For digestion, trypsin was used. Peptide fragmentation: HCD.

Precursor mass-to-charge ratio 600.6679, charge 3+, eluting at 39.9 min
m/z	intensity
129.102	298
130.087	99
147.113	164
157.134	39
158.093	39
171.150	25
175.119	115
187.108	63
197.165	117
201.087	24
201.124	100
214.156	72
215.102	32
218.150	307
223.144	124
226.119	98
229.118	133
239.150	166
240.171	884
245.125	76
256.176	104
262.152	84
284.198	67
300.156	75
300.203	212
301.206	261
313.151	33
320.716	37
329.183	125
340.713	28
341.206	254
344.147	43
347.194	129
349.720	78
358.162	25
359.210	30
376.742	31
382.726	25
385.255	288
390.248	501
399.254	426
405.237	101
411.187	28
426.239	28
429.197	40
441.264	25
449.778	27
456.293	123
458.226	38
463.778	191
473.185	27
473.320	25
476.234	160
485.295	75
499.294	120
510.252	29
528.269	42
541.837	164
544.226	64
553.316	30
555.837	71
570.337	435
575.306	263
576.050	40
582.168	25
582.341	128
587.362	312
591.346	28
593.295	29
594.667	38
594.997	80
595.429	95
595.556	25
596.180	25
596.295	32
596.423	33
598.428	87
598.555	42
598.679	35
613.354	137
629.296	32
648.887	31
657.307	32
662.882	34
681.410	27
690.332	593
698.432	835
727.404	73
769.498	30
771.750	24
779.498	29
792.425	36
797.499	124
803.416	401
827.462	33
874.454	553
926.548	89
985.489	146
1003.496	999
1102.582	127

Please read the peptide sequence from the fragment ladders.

Converting the precursor at m/z 600.6679 (3+) to neutral mass gives 1798.982 Da.

Here is the y series, read from the C-terminus and starting from water plus a proton (19.018):
y1 147.113: +128.095 = K
y2 218.150: +71.037 = A
y3 347.194: +129.044 = E
y4 476.234: +129.040 = E
y5 575.306: +99.072 = V
y6 690.332: +115.026 = D
y7 803.416: +113.084 = L/I
y8 874.454: +71.038 = A
y9 1003.496: +129.042 = E
Spacing between the final y ion and MH+: 796.49 = an unresolved gap

b series, read from the N-terminus, beginning at a proton (1.007):
b2 256.176: +255.169 = perhaps R + V (order unknown)
b4 456.293: +200.117 = perhaps L/I + S, or T + V (order unknown)
b5 570.337: +114.044 = N
b6 698.432: +128.095 = K
b7 797.499: +99.067 = V
b8 926.548: +129.049 = E

Together the steps give [255.169][200.117]NKVEALDVEEAK, with each open stretch written as its mass. Read L as L or I.

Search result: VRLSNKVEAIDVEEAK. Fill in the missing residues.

255.169 = VR (calculated 255.170)
200.117 = LS (calculated 200.116)
The whole peptide comes to 1798.979 Da, against 1798.982 measured.

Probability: 99%
Interpreted peaks: 129.102 y1-H2O; 130.087 y1-NH3; 147.113 y1; 187.108 internal-DV-CO; 201.087 internal-EA; 201.124 y2-NH3; 215.102 internal-DV; 218.150 y2; 229.118 internal-VE; 239.150 b2-NH3; 256.176 b2; 300.156 internal-VEA; 329.183 y3-H2O; 340.713 b6-H2O++; 341.206 b6-NH3++; 344.147 internal-DVE; 347.194 y3; 349.720 b6++; 358.162 internal-VEE; 390.248 b7-H2O++; 399.254 b7++; 429.197 internal-EAID; 456.293 b4; 458.226 y4-H2O; 463.778 b8++; 473.185 internal-DVEE; 476.234 y4; 499.294 b9++; 553.316 b5-NH3; 555.837 b10++; 570.337 b5; 575.306 y5; 594.667 precursor-H2O+++; 594.997 precursor-NH3+++; 613.354 b11++; 662.882 b12++; 681.410 b6-NH3; 690.332 y6; 698.432 b6; 727.404 b13++; 779.498 b7-H2O; 797.499 b7; 803.416 y7; 874.454 y8; 926.548 b8; 985.489 y9-H2O; 1003.496 y9